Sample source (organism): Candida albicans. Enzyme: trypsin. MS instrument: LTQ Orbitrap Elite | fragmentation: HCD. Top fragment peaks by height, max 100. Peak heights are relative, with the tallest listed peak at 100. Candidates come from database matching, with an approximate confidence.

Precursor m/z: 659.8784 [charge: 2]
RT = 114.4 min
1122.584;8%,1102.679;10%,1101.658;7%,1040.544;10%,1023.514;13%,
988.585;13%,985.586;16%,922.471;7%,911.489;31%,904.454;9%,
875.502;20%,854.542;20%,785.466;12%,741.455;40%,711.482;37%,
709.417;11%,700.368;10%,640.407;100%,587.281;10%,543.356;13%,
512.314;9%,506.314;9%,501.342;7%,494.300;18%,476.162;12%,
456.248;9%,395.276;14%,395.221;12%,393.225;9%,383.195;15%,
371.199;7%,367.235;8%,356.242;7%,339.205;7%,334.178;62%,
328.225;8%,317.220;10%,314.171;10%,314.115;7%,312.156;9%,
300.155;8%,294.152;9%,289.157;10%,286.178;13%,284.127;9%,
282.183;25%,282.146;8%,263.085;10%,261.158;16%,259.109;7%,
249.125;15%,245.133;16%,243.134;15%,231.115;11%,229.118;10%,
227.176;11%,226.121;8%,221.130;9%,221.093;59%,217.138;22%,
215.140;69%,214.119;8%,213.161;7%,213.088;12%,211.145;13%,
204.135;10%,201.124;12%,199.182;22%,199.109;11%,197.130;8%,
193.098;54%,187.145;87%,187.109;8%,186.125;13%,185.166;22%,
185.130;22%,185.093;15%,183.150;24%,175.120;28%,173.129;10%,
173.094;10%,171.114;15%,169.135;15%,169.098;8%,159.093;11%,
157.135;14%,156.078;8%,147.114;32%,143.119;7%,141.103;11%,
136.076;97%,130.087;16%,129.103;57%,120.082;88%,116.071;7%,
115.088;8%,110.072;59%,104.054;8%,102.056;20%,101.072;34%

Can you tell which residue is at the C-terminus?
Lysine (K).

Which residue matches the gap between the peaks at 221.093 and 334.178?
A residue mass of 113.084, that of leucine or isoleucine (L/I), matches the observed gap of 113.085.

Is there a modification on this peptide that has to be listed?
No, none.

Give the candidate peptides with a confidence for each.
GYLMLTPPSIVK [0.99]

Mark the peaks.
104.054 immonium M
129.103 y1-18
130.087 y1-17
136.076 immonium Y
147.114 y1
193.098 a2
221.093 b2
282.146 internal PPS
334.178 b3
383.195 internal TPPS
494.300 internal PPSIV
543.356 y5
640.407 y6
741.455 y7
854.542 y8
985.586 y9

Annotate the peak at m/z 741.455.
The signal at m/z 741.455 corresponds to y7, namely the last 7 residues (TPPSIVK), charge 1+.

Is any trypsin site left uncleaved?
No missed sites.